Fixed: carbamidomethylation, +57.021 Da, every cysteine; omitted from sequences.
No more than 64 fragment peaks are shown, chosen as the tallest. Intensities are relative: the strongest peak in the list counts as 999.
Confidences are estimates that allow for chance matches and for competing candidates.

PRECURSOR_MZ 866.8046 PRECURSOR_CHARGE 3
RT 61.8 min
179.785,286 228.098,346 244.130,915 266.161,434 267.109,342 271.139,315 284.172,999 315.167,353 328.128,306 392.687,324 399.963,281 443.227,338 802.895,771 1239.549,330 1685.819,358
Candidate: TAAAQVGTSVSSATNTSTRPIITVHK, uncertain, 60%
Measured neutral mass: 2597.392 Da
Fragment assignments: {"b3": 244.13, "y2-H2O": 266.16, "int(AAQ)": 271.14, "y2": 284.17, "b4": 315.17, "b5": 443.23}

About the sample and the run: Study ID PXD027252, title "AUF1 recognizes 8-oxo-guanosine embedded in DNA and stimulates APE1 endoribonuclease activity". The sample was obtained from Homo sapiens. Protease: trypsin. MS instrument: Q Exactive | fragmentation: HCD.